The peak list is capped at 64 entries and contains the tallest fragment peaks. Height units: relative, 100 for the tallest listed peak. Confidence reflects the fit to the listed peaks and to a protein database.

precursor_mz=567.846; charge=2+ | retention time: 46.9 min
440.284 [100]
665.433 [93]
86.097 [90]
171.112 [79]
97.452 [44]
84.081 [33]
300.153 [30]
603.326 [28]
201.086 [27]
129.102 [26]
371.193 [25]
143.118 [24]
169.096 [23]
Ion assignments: [(440.284, "y4"), (665.433, "y6"), (171.112, "b2"), (84.081, "imm K-NH3"), (300.153, "b3"), (201.086, "internal EA"), (129.102, "y1-H2O"), (371.193, "b4"), (143.118, "a2")]
Top hit: AVEAVPKPPVK (confident, 99%)
Modified residues: none
Chemical formula: C53H91N13O14
Calculated mass: 1133.6808 Da
Bond coverage: 5 of 10
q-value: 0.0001
From protein: Flagellar radial spoke protein 3 (RSP3, P12759)
Location: 458-468
Protein's organism: Chlamydomonas reinhardtii
Neutral mass: 1133.677 Da

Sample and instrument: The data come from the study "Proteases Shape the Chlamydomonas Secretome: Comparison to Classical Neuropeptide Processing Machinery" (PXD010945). organism=Chlamydomonas reinhardtii. The sample: material: soluble secretome of mating gametes; extract: SDS-PAGE gel slice, tryptic digest. The peptides result from digestion with trypsin. Measured on Orbitrap Fusion.